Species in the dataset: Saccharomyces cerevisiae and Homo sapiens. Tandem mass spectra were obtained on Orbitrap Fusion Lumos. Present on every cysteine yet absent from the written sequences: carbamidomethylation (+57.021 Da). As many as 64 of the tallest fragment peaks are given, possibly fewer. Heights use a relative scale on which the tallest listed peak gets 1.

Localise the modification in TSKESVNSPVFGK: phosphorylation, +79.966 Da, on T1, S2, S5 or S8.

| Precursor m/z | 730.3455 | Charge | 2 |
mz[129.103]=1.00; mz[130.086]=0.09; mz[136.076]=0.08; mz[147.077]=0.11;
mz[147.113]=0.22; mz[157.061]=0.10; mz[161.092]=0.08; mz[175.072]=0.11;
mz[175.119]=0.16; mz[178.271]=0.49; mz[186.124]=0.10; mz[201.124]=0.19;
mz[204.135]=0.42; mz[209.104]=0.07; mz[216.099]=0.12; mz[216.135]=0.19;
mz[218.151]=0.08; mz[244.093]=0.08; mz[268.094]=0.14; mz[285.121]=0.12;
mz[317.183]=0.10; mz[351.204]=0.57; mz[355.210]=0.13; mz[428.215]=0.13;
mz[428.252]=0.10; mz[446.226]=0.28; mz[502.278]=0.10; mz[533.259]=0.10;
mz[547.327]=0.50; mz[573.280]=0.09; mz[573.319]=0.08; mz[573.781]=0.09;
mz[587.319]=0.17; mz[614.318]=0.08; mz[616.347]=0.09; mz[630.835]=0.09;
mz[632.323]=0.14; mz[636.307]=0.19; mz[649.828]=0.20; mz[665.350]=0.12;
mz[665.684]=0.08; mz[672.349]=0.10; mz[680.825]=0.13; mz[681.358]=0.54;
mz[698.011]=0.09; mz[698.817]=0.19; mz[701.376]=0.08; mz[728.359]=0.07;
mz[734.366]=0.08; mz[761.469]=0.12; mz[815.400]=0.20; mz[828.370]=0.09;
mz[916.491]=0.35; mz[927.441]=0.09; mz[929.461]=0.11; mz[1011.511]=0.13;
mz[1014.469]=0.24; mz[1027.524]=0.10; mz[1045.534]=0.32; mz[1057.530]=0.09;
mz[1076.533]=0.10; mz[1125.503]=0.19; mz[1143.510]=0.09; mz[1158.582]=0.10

The site turns out to be S8: TSKESVNS[Phospho]PVFGK. The ions b5 at 533.259, b6 at 632.323 and y7 at 828.370 fit S8 and not S5. The ions b4 at 446.226, y11(2+) at 636.307 and y9 at 1014.469 fit S8 and not S2. A modification at S8 accounts for b4 at 446.226, y11(2+) at 636.307 and y9 at 1014.469, whereas one at T1 does not.

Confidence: high
Peak annotations: y1-H2O 129.103, y1-NH3 130.086, y1 147.113, a2 161.092, y2-H2O 186.124, y2 204.135, internal SK 216.135, b3 317.183, y3 351.204, b4-H2O 428.215, b4 446.226, b5 533.259, y5 547.327, y11-H3PO4(2+) 587.319, b6-H2O 614.318, y6-H3PO4 616.347, y12-H3PO4(2+) 630.835, b6 632.323, y11(2+) 636.307, parent-H3PO4(2+) 681.358, b7-H2O 728.359, y7 828.370, y9-H3PO4 916.491, y8 927.441, b10-H3PO4 1011.511, y9 1014.469, y10-H3PO4 1045.534, y10-H2O 1125.503, y10 1143.510, b11-H3PO4 1158.582